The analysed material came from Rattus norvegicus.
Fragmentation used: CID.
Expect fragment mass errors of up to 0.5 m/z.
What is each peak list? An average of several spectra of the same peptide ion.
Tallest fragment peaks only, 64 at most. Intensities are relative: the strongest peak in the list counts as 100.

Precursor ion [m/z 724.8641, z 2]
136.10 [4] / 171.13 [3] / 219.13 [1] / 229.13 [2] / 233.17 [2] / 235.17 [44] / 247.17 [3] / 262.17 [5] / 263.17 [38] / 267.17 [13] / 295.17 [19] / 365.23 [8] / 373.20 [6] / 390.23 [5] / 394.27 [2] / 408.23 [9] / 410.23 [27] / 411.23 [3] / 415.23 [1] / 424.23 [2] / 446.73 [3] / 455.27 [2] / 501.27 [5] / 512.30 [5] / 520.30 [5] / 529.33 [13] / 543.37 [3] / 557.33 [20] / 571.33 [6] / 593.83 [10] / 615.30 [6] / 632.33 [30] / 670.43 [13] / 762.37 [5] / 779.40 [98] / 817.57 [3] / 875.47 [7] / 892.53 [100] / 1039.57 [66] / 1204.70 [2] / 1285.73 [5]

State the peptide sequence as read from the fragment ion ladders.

Precursor neutral mass is 1447.714 Da (m/z 724.8641, charge state 2+).

Starting from water plus a proton (19.018), the y series reads from the C-terminus:
y2 262.17: +243.15 = a gap (could be D + K/Q, or E + N, or G + W, or R + S, in either order)
y3 390.23: +128.06 = K/Q
y5 632.33: +242.10 = a gap (could be E + L/I, or K/Q + N, in either order)
y6 779.40: +147.07 = F
y7 892.53: +113.13 = L/I
y8 1039.57: +147.04 = F
y10 1285.73: +246.16 = a gap (could be D + M, or F + V, or M(+15.99) + V, in either order)
Whole peptide (MH+) minus the last y ion: 162.99 = Y

Take a proton (1.007) as the start and read the b series from the N-terminus:
b2 263.17: +262.16 = a gap (could be D + F, or D + M(+15.99), or M + M, or V + Y, in either order)
b3 410.23: +147.06 = F
b4 557.33: +147.10 = F
b5 670.43: +113.10 = L/I
b6 817.57: +147.14 = F

Joining the ladders at b 263.17 and y 1285.73: 99.17 = V

These steps get as far as YVFFLF(242.10 Da)(K/Q)(243.15 Da), leaving the gaps open. L is written for L/I.

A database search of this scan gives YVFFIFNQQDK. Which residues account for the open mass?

NQ accounts for the 242.10 gap (calc. 242.102).
DK accounts for the 243.15 gap (calc. 243.122).
Total: 1447.714 Da calculated, 1447.714 Da from the precursor.

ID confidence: confident
Ions assigned:
m/z 235.17: a2
m/z 262.17: y2
m/z 263.17: b2
m/z 373.20: y3-NH3
m/z 390.23: y3
m/z 410.23: b3
m/z 411.23: b3 M+1
m/z 446.73: y7++
m/z 501.27: y4-NH3
m/z 520.30: y8++
m/z 529.33: a4
m/z 557.33: b4
m/z 593.83: y9++
m/z 615.30: y5-NH3
m/z 632.33: y5
m/z 670.43: b5
m/z 762.37: y6-NH3
m/z 779.40: y6
m/z 817.57: b6
m/z 875.47: y7-NH3
m/z 892.53: y7
m/z 1039.57: y8
m/z 1285.73: y10